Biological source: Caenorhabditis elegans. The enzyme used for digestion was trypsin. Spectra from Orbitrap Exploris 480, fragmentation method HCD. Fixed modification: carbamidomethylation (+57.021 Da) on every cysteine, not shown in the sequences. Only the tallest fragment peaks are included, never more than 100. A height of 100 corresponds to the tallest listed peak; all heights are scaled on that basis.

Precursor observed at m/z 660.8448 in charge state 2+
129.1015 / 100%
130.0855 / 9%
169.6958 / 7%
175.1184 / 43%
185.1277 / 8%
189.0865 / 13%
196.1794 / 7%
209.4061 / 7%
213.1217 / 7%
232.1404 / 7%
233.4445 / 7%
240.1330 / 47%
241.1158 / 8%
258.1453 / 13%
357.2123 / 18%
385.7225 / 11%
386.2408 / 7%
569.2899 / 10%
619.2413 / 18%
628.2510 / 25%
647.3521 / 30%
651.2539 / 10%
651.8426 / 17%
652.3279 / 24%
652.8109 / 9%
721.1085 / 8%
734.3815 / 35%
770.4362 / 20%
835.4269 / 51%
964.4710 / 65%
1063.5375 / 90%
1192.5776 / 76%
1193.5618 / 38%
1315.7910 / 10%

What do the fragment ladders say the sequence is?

Precursor record: m/z 660.8448 | charge 2+ | neutral mass 1319.675 Da.

From the C-terminus, the y series, with water plus one proton (19.018) as its origin:
y1 175.1184: +156.1006 = R
y? 647.3521: +472.2337 = a gap of unknown composition
y? 734.3815: +87.0294 = S
y? 835.4269: +101.0454 = T
y? 964.4710: +129.0441 = E
y? 1063.5375: +99.0665 = V
y? 1192.5776: +129.0401 = E
MH+ exceeds the last y ion by 128.10, corresponding to K

b-ion series, N-terminus onward, starting at 1.007 (a proton):
b2 258.1453: +257.1380 = a gap that may be E + K, or R + T (this step gives no order)
b3 357.2123: +99.0670 = V

From these steps alone: KEVETS{472.2337}R.

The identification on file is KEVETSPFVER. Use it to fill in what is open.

472.2337 Da is PFVE, whose residues add up to 472.232.
The peptide's calculated mass is 1319.672 Da.

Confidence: 99%
Peak assignments:
y1	175.1184
TS internal	189.0865
b2-18	240.1330
b2-17	241.1158
b2	258.1453
b3	357.2123
b5-18	569.2899
y5	647.3521
prec-18(2+)	651.8426
prec-17(2+)	652.3279
y6	734.3815
y7	835.4269
y8	964.4710
y9	1063.5375
y10	1192.5776